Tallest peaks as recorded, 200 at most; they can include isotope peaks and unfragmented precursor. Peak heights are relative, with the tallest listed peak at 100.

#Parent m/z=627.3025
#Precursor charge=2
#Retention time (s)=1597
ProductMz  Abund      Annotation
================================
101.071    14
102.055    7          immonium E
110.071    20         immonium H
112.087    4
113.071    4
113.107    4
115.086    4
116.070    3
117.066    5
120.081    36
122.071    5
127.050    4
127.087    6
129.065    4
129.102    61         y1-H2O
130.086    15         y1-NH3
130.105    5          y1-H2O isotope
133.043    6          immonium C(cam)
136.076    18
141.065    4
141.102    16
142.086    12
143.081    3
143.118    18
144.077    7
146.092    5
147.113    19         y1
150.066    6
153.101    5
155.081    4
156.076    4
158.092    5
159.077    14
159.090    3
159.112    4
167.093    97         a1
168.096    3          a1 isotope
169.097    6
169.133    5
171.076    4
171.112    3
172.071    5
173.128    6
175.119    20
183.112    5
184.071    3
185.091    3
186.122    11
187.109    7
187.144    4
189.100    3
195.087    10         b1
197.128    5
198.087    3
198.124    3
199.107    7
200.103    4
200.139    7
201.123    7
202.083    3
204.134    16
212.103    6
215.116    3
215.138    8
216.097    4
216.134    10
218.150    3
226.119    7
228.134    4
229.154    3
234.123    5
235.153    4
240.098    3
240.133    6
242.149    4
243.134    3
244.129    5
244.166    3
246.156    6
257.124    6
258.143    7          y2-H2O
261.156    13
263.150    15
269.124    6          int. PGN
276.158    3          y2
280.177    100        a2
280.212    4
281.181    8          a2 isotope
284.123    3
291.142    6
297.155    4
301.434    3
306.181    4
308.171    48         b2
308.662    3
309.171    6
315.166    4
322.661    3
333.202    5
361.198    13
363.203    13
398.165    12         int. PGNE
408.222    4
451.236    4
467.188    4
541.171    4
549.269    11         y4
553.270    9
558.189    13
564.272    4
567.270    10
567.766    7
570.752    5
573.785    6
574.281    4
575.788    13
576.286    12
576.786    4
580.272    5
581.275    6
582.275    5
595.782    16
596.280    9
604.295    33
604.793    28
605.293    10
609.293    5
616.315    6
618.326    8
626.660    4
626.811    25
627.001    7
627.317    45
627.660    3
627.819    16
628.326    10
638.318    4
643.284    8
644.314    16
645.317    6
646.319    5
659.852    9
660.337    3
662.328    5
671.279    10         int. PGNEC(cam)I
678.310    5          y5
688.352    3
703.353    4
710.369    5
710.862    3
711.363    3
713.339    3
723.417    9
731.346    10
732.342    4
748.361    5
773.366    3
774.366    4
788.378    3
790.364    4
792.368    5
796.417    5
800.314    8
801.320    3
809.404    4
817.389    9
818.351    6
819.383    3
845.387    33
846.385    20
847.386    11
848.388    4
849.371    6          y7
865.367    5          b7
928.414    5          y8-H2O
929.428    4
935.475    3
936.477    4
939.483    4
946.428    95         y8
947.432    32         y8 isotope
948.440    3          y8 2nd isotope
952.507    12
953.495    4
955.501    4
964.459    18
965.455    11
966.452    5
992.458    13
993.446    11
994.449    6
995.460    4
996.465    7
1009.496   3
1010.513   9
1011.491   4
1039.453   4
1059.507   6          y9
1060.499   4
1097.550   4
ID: (cam)-HLPGNEC(cam)IEK
Match confidence: 0.60
Could also be: H(cam)LPGNEC(cam)IEK 0.30
Positional isomers that this scan does not fully resolve.
Measured neutral mass: 1252.590 Da

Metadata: Sample organism: Equus caballus. Conditions of this sample: material: embryo (conceptus). Cleaved with trypsin. Mass spectrometer: Q Exactive HF. Fragmentation method: HCD.